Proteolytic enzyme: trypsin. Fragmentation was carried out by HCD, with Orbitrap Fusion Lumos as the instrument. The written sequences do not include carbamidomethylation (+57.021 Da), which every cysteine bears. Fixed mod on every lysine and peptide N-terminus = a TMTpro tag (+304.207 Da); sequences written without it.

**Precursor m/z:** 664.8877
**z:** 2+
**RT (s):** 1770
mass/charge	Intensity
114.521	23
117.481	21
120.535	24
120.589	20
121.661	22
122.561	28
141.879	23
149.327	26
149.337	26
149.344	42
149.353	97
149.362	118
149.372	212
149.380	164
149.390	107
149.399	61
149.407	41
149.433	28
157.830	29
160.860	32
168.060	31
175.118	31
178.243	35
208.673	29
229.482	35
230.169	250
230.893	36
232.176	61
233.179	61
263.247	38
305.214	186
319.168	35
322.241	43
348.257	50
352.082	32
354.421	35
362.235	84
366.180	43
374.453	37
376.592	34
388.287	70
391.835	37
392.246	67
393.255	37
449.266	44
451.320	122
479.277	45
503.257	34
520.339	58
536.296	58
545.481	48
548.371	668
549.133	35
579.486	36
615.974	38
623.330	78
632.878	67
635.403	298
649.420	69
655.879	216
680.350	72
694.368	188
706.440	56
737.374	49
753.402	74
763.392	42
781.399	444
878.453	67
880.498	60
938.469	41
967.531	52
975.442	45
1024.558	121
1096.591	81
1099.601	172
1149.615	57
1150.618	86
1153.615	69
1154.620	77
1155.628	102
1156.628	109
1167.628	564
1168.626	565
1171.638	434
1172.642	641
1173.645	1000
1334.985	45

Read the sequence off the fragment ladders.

The precursor is at m/z 664.8877, its charge is 2+, and its neutral mass is 1327.761 Da.

y-ion ladder, read starting at the C-terminus, from H2O plus a proton (19.018):
y1 451.320: +432.302 = K(+304.21)
y2 548.371: +97.051 = P
y3 649.420: +101.049 = T
y4 706.440: +57.020 = G
y6 880.498: +174.058 = a gap consistent with S + S
y7 967.531: +87.033 = S
Whole peptide (MH+) minus the last y ion: 361.24 = G with the terminal +304.21

With a proton (1.007) as the starting point, the b ladder from the N-terminus reads:
b1 362.235: +361.228 = G with the terminal +304.21
b2 449.266: +87.031 = S
b3 536.296: +87.030 = S
b4 623.330: +87.034 = S
b5 680.350: +57.020 = G
b6 781.399: +101.049 = T
b7 878.453: +97.054 = P
MH+ - H2O - last b ion: 432.30 = K(+304.21)

This spectrum was matched to GSSSGTPK, which has a computed mass of 1327.759 Da.

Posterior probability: 99%
Assignments:
mz,ion
548.371,y2
781.399,b6
655.879,p-H2O 2+
305.214,intact tag
451.320,y1
362.235,b1
623.330,b4
753.402,a6
680.350,b5
649.420,y3
878.453,b7
880.498,y6
536.296,b3
706.440,y4
967.531,y7
449.266,b2
763.392,b6-H2O